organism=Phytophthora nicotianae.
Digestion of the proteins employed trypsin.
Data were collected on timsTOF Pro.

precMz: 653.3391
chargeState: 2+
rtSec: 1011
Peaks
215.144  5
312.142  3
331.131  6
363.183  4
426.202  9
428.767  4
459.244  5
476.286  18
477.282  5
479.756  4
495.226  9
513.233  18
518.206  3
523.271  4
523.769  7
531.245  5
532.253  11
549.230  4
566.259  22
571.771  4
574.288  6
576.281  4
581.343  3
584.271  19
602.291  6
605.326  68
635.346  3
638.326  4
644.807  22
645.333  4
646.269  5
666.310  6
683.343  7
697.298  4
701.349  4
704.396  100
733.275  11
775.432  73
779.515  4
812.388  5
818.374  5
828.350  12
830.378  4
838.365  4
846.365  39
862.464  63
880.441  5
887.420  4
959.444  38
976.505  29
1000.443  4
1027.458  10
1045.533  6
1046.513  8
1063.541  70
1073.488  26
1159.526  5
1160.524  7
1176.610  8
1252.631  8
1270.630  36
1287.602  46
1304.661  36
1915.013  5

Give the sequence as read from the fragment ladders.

Charge 2+ and m/z 653.3391 put the neutral mass of the precursor at 1304.664 Da.

Reading the y ions from the C-terminus, with water plus a proton (19.018) as the start:
y 476.286: +457.268 = a stretch that the mass alone does not identify
y 605.326: +129.040 = E
y 704.396: +99.070 = V
y 775.432: +71.036 = A
y 862.464: +87.032 = S
y 976.505: +114.041 = N
y 1063.541: +87.036 = S
y 1176.610: +113.069 = L/I
Last y ion to whole peptide (MH+): 129.06 = E

b series read N-terminus first; origin at a proton (1.007):
b 531.245: +530.238 = a stretch that the mass alone does not identify
b 701.349: +170.104 = a gap that could be A + V, or G + L/I

What the steps support is ELSNSAVE[gap 457.268]; they leave the rest open. Mass does not tell L from I, so L stands for either.

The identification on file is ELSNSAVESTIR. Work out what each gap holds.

STIR accounts for the 457.268 gap (calc. 457.265).
The whole peptide comes to 1304.657 Da, against 1304.664 measured.

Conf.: 99%
Explained peaks:
  476.286 y4
  605.326 y5
  704.396 y6
  775.432 y7
  862.464 y8
  976.505 y9
  1063.541 y10
  1176.610 y11
  531.245 b5
  701.349 b7
  479.756 y9-H2O 2+
  1045.533 y10-H2O
  1046.513 y10-NH3
  523.271 y10-H2O 2+
  426.202 b4-H2O
  513.233 b5-H2O
  584.271 b6-H2O
  683.343 b7-H2O
  812.388 b8-H2O